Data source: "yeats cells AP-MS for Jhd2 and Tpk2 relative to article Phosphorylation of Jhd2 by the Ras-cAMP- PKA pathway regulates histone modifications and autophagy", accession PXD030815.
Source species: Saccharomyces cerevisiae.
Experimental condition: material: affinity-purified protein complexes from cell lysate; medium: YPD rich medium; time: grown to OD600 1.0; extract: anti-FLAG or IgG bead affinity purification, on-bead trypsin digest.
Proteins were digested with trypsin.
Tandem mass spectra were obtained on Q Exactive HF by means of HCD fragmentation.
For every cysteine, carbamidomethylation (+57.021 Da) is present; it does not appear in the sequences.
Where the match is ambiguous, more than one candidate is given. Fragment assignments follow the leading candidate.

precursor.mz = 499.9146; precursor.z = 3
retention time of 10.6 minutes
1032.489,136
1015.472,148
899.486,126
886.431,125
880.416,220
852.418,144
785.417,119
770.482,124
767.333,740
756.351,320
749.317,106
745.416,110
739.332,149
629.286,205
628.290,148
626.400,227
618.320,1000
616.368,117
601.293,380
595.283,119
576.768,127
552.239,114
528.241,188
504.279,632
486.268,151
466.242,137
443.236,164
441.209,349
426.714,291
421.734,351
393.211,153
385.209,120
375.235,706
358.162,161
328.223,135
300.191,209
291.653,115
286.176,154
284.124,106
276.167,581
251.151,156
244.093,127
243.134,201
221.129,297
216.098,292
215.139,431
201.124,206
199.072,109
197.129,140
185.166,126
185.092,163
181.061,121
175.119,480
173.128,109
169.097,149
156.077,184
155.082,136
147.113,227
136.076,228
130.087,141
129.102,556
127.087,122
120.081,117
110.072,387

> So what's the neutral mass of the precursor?
(m/z − 1.00728) × 3 = 1496.722 Da.

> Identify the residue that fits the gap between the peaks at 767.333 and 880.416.
The two peaks differ by 113.083; this matches leucine or isoleucine (L/I), residue mass 113.084.

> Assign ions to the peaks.
mz,ion
175.12,y1 +R
276.17,y2 +T
375.24,y3 +V
504.28,y4 +E
618.32,y5 +N
1032.49,y9
216.10,b2 +SQ
466.24,b4 +IH
595.28,b5 +E
767.33,b7 +DG
880.42,b8 +L
486.27,y4-H2O
601.29,y5-NH3
886.43,y8-NH3
1015.47,y9-NH3
576.77,y10-NH3++
199.07,b2-NH3
749.32,b7-H2O
739.33,a7
852.42,a8
173.13,internal VT-CO
201.12,internal VT
244.09,internal NE
251.15,internal IH
110.07,imm. H

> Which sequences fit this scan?
SQIHEDGLNEVTR - firm

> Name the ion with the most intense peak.
m/z 618.320 corresponds to y5, i.e. the last 5 residues (NEVTR), charge 1+.